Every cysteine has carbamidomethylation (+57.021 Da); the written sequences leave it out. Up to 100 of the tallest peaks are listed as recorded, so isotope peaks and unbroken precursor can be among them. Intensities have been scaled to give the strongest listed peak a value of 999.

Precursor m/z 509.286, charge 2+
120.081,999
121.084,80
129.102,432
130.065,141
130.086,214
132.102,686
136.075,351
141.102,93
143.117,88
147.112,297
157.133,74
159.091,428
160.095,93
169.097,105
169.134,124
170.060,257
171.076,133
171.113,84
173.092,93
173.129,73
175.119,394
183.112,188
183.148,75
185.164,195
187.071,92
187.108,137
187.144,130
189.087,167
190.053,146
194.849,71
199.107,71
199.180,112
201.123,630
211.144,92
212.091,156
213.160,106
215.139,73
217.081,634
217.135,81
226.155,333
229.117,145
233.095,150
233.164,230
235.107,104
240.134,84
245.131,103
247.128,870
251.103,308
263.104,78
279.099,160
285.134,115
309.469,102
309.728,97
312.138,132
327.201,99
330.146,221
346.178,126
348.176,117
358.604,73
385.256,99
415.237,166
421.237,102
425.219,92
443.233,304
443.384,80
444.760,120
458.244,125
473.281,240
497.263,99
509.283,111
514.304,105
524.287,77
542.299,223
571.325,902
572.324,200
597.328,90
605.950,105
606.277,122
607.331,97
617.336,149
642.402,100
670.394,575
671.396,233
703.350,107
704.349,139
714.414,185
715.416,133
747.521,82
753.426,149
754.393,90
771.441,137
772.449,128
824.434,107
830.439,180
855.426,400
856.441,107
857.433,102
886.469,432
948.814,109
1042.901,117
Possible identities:
1. KPTMLVTDL - very high, 99%
Mods: none | Chemical formula: C45H80N10O14S | Monoisotopic mass: 1016.5576 Da | Share of listed intensity explained: 33% | Bond coverage: 7 of 8 | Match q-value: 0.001 | Precursor neutral mass: 1016.557 Da | Order taken from the database: K1-P2
Assignments: 132.10 y1; 247.13 y2; 348.18 y3; 226.16 b2; 327.20 b3; 458.24 b4; 571.33 b5; 670.39 b6; 771.44 b7; 886.47 b8; 229.12 y2-H2O; 753.43 b7-H2O; 642.40 a6; 509.28 p^2+; 312.14 int. PTM-H2O; 330.15 int. PTM; 346.18 int. TML; 443.23 int. PTML; 542.30 int. PTMLV; 572.32 b5 M+1; 671.40 b6 M+1; 772.45 b7 M+1

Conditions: Enzyme used for proteolysis: trypsin. Tandem mass spectra were obtained on Q Exactive by means of HCD fragmentation.